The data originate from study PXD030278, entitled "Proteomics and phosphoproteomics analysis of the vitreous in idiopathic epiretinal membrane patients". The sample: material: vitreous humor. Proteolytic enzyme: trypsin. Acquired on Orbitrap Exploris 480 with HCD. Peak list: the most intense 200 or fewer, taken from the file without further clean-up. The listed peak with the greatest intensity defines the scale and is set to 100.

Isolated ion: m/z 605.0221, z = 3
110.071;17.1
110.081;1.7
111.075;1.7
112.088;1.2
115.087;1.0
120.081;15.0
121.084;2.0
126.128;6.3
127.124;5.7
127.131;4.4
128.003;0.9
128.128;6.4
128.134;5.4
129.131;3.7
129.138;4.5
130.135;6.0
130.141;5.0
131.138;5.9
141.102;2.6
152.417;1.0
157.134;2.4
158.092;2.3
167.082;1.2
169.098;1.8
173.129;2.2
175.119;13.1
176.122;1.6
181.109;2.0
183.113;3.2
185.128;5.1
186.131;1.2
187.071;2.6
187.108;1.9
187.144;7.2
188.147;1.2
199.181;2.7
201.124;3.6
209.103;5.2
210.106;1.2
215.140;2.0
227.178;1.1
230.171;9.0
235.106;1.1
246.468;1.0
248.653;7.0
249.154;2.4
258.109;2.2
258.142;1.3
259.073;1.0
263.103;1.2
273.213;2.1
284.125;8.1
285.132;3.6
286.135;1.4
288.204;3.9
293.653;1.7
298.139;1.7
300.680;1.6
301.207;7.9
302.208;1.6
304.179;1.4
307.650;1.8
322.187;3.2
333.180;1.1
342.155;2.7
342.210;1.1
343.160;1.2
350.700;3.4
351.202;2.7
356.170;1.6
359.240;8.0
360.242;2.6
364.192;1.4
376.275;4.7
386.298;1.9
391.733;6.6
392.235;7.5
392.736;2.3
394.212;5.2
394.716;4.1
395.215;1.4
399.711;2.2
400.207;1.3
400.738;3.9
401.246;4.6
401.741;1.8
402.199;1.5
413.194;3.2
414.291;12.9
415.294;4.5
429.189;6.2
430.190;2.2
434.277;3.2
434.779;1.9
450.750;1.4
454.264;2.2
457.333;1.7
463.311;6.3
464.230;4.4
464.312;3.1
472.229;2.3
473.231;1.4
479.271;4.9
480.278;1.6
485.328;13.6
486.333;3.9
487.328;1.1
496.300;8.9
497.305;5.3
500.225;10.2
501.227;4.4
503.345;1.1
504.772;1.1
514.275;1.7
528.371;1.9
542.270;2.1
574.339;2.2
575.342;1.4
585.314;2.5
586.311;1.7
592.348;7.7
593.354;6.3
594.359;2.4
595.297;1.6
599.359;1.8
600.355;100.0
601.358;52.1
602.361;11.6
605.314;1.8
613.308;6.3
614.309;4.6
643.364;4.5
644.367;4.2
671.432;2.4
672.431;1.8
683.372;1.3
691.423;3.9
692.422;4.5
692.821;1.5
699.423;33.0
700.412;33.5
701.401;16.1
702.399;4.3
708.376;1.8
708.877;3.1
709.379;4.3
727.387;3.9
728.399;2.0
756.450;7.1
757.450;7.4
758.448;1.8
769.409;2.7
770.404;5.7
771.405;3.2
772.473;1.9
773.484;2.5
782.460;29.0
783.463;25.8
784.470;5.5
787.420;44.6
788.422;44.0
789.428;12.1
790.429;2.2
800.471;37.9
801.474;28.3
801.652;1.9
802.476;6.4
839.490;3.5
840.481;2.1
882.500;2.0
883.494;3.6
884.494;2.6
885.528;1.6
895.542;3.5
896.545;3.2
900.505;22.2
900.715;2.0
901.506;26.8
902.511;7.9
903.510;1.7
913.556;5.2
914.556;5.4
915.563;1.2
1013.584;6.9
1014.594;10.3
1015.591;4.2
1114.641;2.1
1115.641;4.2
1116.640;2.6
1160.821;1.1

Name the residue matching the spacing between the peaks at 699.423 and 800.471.
Spacing 101.048 -> threonine (T), residue mass 101.048.

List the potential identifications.
[TMT6plex]-AIADVTLLSGFHALR, probability 99%

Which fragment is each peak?
mz,ion
110.07,imm(H)
111.08,imm(H) iso1
112.09,imm(R-NH3)
120.08,imm(F)
121.08,imm(F) iso1
126.13,reporter ion
127.12,reporter ion
127.13,reporter ion
128.13,reporter ion
128.13,reporter ion
129.13,reporter ion
129.14,reporter ion
130.14,reporter ion
130.14,reporter ion
131.14,reporter ion
157.13,internal IA-CO
158.09,y1-NH3
173.13,internal VT-CO
175.12,y1
176.12,y1 iso1
181.11,internal HA-CO
183.11,internal VT-H2O
185.13,internal IA
186.13,internal IA iso1
187.07,internal AD
187.14,internal TL-CO
188.15,internal TL-CO iso1
201.12,internal VT
209.10,internal HA
210.11,internal HA iso1
215.14,internal TL
230.17,cleaved tag
248.65,y4++
249.15,y4++ iso1
258.14,internal LSG
273.21,a1
285.13,internal FH
286.14,internal FH iso1
288.20,y2
301.21,b1
302.21,b1 iso1
322.19,y5++
342.16,internal GFH
342.21,y3-NH3
343.16,internal GFH iso1
350.70,y6++
351.20,y6++ iso1
356.17,internal FHA
359.24,y3
360.24,y3 iso1
386.30,a2
394.21,y7++
394.72,y7++ iso1
395.22,y7++ iso2
413.19,internal GFHA
414.29,b2
415.29,b2 iso1
429.19,internal SGFH
430.19,internal SGFH iso1
457.33,a3
479.27,y4-NH3
480.28,y4-NH3 iso1
485.33,b3
486.33,b3 iso1
496.30,y4
497.31,y4 iso1
600.36,b4
601.36,b4 iso1
602.36,b4 iso2
643.36,y5
671.43,a5
672.43,a5 iso1
699.42,b5
769.41,y7-H2O
772.47,a6
782.46,b6-H2O
783.46,b6-H2O iso1
784.47,b6-H2O iso2
787.42,y7
788.42,y7 iso1
789.43,y7 iso2
790.43,y7 iso3
800.47,b6
801.47,b6 iso1
802.48,b6 iso2
882.50,y8-H2O
895.54,b7-H2O
896.55,b7-H2O iso1
900.51,y8
913.56,b7
914.56,b7 iso1
915.56,b7 iso2
1013.58,y9
1114.64,y10

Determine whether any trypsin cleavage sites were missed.
It has none.

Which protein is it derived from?
Complement C4-A (C4A, P0C0L4), residues 1484 to 1498 (shared; other genes: 1).

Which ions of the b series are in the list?
b1, b2, b3, b4, b5, b6 and b7.

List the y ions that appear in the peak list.
y1, y2, y3, y4, y5, y6, y7, y8, y9 and y10.